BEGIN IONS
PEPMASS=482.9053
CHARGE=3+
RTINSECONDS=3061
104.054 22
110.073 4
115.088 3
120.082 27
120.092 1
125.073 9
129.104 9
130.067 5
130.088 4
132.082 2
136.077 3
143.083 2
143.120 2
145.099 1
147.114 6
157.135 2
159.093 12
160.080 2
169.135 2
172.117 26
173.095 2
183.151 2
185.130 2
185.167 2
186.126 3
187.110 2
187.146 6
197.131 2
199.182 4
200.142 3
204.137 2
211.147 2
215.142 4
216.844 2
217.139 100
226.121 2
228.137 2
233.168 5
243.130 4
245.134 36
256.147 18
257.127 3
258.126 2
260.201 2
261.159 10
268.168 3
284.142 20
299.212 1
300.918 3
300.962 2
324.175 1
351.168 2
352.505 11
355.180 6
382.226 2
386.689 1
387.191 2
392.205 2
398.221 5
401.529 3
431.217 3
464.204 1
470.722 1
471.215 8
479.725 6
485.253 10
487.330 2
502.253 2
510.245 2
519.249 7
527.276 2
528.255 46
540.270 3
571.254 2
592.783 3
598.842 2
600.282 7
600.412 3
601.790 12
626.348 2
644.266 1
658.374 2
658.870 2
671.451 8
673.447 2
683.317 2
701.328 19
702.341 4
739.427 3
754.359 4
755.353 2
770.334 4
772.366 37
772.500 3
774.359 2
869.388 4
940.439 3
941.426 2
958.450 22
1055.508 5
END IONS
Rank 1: MIFPWATDSHGGK (confidence 0.99)
Modified residues: none
Formula: C66H95N17O18S
Error: +12.4 ppm
Intensity explained: 75%
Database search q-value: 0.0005
Protein match: Glutamine synthetase (glnA, A0AB35FXQ4)
Location: 80-92
Neutral mass: 1445.694 Da
Termini: one end was not made by the enzyme
Explained peaks: 104.054 imm(M), 110.073 imm(H), 120.082 imm(F), 129.104 y1-H2O, 130.088 y1-NH3, 145.099 int(AT-CO), 147.114 y1, 159.093 imm(W), 173.095 int(AT), 186.126 y2-H2O, 187.110 y2-NH3, 204.137 y2, 217.139 a2, 243.130 y5++, 245.134 b2, 256.147 int(PW-CO), 258.126 int(WA), 261.159 y3, 284.142 int(PW), 351.168 y7++, 352.505 y10+++, 355.180 int(PWA), 386.689 y8++, 392.205 b3, 398.221 y4, 401.529 y11+++, 431.217 int(FPW), 470.722 y9-H2O++, 471.215 y9-NH3++, 479.725 y9++, 485.253 y5, 502.253 int(FPWA), 519.249 y10-H2O++, 528.255 y10++, 571.254 int(PWATD), 592.783 y11-H2O++, 600.282 y6, 601.790 y11++, 683.317 y7-H2O, 701.328 y7, 754.359 y8-H2O, 772.366 y8, 940.439 y9-H2O, 941.426 y9-NH3, 958.450 y9, 1055.508 y10

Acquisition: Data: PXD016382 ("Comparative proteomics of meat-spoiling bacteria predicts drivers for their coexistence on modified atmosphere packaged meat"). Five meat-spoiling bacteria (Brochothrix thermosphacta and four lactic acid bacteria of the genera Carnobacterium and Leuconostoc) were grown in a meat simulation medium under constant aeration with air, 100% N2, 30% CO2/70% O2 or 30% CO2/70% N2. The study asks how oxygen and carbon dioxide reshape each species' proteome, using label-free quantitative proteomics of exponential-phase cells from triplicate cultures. The sample: material: bacterial cells; medium: meat simulation medium; time: exponential growth phase. Digested with trypsin. Fragment spectra were generated by HCD and measured on Q Exactive HF-X.